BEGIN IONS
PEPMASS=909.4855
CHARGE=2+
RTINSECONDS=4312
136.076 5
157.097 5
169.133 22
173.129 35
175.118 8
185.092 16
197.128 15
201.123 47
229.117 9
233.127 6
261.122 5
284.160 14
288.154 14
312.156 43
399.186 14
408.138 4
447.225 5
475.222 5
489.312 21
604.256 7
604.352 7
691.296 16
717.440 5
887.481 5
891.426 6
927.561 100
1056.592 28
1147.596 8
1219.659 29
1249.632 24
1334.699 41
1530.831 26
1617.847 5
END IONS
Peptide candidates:
1) SLSPVDYEPILDSVRK: 0.50
2) SISPVDYEPILDSVRK: 0.50
Peaks accounted for (best match):
- y4, 489.312
- y5, 604.352
- y8, 927.561
- y9, 1056.592
- y10, 1219.659
- y11, 1334.699
- y13, 1530.831
- y14, 1617.847
- b2, 201.123
- b3, 288.154
- b8, 891.426
- a2, 173.129
- int. SP-CO, 157.097
- int. PV-CO, 169.133
- int. SP, 185.092
- int. PV, 197.128
- int. LD, 229.117
- int. SPV, 284.160
- int. PVD, 312.156
- int. SPVD, 399.186
- int. DYE, 408.138
- int. PVDYE, 604.256
- Y immonium, 136.076

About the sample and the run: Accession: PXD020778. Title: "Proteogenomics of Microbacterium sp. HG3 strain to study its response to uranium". In terms of species, the sample is from Microbacterium sp. Experimental condition: strain: HG3. Enzyme used for proteolysis: trypsin. Source instrument: Q Exactive HF.